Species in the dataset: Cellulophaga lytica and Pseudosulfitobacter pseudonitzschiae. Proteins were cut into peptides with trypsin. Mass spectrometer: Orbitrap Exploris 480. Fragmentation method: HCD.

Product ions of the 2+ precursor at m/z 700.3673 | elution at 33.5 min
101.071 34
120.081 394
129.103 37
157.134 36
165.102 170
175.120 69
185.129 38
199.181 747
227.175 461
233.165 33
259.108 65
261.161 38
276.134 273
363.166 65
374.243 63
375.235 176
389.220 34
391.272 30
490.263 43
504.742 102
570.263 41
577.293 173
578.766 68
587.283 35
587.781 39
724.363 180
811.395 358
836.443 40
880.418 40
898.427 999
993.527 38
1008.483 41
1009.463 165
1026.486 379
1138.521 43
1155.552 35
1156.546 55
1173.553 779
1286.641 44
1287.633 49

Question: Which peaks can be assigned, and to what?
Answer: 898.427 = y8 | 1173.553 = y10 | 199.181 = a2 | 227.175 = b2 | 120.081 = imm F | 1026.486 = y9 | 811.395 = y7 | 276.134 = internal FQ | 724.363 = y6 | 375.235 = y3 | 577.293 = y5 | 1009.463 = y9-NH3 | 504.742 = y9-H2O++ | 175.120 = y1 | 578.766 = y10-NH3++ | 363.166 = internal FQS | 374.243 = b3 | 1287.633 = y11 M+1 | 1286.641 = y11 | 490.263 = y4 | 880.418 = y8-H2O | 587.781 = y10++ M+1 | 261.161 = internal IF | 587.283 = y10++ | 1155.552 = y10-H2O | 389.220 = internal IFQ | 101.071 = imm Q | 233.165 = internal IF-CO

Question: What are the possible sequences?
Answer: IIFQSSFSDSLR
How sure: almost certain

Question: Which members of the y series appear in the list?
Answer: y1, y3, y4, y5, y6, y7, y8, y9, y10 and y11.